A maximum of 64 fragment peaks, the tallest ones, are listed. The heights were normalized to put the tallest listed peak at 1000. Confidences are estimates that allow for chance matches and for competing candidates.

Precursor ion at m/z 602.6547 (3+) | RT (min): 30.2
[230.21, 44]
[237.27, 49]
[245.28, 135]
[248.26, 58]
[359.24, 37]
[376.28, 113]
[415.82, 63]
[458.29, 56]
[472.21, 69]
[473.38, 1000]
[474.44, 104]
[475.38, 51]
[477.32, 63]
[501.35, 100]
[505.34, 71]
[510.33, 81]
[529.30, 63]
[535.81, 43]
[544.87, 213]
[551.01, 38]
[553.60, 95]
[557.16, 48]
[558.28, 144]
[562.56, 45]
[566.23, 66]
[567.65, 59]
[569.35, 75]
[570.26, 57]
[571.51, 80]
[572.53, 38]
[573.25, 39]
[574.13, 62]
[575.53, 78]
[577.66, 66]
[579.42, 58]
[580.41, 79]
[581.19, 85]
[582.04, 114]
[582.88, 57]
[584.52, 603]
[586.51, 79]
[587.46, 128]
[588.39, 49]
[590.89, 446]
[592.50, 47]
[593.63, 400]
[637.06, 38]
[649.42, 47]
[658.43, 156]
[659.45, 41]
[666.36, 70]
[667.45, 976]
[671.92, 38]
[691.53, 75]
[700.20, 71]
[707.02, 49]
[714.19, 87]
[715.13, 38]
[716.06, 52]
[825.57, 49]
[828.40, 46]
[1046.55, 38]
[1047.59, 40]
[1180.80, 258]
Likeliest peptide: (tmt)-NGDIC(cam)ETSGK(ac)PK(tmt) (prob. 85%)
Modifications: a TMT 6/10/11-plex tag on the N-terminus, carbamidomethylation on C5, acetylation on K10 and a TMT 6/10/11-plex tag on K12; Chemical formula: C70[13C]8H130N18[15N]2O26S; Backbone bonds with an ion: 5 of 11; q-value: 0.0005; Protein match: Survival motor neuron protein (SMN1, Q16637); Residues: 56-67; Order taken from the database: N1-T7
Identified fragments: 359.24 -> y1-17 | 376.28 -> y1 | 473.38 -> y2 | 474.44 -> y2 M+1 | 501.35 -> b7-18(2+) | 510.33 -> b7(2+) | 544.87 -> b8-18(2+) | 553.60 -> b8(2+) | 582.04 -> b9(2+) | 658.43 -> b10-18(2+) | 667.45 -> b10(2+) | 716.06 -> b11(2+)

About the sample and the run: Sample source (organism): Homo sapiens. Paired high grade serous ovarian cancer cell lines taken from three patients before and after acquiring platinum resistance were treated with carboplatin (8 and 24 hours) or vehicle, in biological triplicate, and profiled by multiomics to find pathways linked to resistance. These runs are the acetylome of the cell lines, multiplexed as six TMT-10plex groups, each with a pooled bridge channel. Conditions of this sample: material: cells; health: high grade serous ovarian cancer; extract: acetyl-lysine peptide enrichment (acetylome); multiplexed conditions: cell line pairs (platinum-sensitive and resistant), carboplatin 8 h, 24 h or vehicle, plus bridge channel. Proteolysis was carried out with trypsin. These are CID spectra acquired on Orbitrap Fusion. Fragment masses are of low resolution, good to about 0.5 m/z.